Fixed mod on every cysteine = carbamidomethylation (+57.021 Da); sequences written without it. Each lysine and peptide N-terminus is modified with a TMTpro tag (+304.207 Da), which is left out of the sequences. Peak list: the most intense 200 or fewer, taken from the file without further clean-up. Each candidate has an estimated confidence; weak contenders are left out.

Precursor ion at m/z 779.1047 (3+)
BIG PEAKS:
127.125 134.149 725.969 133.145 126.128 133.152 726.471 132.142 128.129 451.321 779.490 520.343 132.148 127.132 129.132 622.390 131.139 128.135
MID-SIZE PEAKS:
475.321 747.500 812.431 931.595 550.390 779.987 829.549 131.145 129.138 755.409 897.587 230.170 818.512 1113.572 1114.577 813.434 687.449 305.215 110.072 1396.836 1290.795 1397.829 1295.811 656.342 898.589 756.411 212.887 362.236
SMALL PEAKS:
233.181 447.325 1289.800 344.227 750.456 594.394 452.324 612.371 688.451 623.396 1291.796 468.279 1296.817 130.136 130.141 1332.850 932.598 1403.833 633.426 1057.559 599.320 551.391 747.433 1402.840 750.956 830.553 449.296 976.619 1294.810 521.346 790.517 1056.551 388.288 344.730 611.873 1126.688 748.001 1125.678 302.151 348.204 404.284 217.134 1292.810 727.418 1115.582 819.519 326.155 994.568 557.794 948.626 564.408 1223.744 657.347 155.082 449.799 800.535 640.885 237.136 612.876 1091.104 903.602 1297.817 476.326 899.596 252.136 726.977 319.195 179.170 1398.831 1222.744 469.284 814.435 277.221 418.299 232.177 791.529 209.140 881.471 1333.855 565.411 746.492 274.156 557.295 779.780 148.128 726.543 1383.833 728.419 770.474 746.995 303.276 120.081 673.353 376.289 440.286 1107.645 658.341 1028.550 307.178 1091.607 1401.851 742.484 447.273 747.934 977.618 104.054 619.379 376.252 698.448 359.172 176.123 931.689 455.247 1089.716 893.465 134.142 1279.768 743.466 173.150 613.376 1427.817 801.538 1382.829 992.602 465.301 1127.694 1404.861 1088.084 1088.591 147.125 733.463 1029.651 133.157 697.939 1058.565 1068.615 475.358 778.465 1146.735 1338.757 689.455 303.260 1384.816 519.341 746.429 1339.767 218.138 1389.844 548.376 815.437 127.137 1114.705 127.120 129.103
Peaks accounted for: 451.321 y1 +K; 550.390 y2 +V; 687.449 y3 +H; 344.227 y3²⁺; 800.535 y4 +L; 897.587 y5 +P; 449.296 y5²⁺; 1125.678 y7 +PM; 611.873 y8²⁺ +P; 468.279 b1 +Y; 599.320 b2 +M; 656.342 b3 +G; 755.409 b4 +V; 812.431 b5 +G; 1056.551 b7 +PF; 1113.572 b8 +G; 893.465 b14²⁺; 440.286 a1; 727.418 a4; 252.136 internal GPP; 302.151 internal GPF; 326.155 internal PPM; 348.204 internal PLH; 359.172 internal GPFG; 447.273 internal PLHV; 673.353 internal PPMPLH; 104.054 imm(M); 110.072 imm(H); 120.081 imm(F); 305.215 intact tag; 126.128 reporter ion; 127.120 reporter ion; 127.125 reporter ion; 127.132 reporter ion; 127.137 reporter ion; 128.129 reporter ion; 128.135 reporter ion; 129.132 reporter ion; 129.138 reporter ion; 130.136 reporter ion; 130.141 reporter ion; 131.139 reporter ion; 131.145 reporter ion; 132.142 reporter ion; 132.148 reporter ion; 133.145 reporter ion; 133.152 reporter ion; 133.157 reporter ion; 134.142 reporter ion; 134.149 reporter ion; 344.730 y3²⁺ 13C; 449.799 y5²⁺ 13C; 452.324 y1 13C; 469.284 b1 13C; 551.391 y2 13C; 657.347 b3 13C; 688.451 y3 13C; 689.455 y3 13C2; 728.419 a4 13C; 756.411 b4 13C; 801.538 y4 13C; 813.434 b5 13C; 814.435 b5 13C2; 815.437 b5 13C3; 898.589 y5 13C; 899.596 y5 13C2; 1057.559 b7 13C; 1058.565 b7 13C2; 1114.577 b8 13C; 1115.582 b8 13C2; 1126.688 y7 13C; 1127.694 y7 13C2
Top candidate: YMGVGPFGPPMPLHVK, 99%
Mods: only the fixed ones
Monoisotopic mass: 2334.2878 Da
Precursor mass error: +1.9 ppm
Explained intensity: 56%
Bonds covered: 13 of 15
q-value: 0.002
Protein match: Phosphatidylinositol 3,4,5-trisphosphate 5-phosphatase 1 (INPP5D, Q92835)
Protein positions: 915-930
Species: Homo sapiens
Order taken from the database: P6-F7, P10-M11

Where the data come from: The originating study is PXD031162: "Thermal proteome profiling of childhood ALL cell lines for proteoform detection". The sample under study is from Homo sapiens. The sample: material: cells; health: childhood B cell precursor acute lymphoblastic leukemia; extract: soluble protein after heat treatment; fraction: 57. The protease here was trypsin. How were the spectra acquired? On Q Exactive HF, using HCD.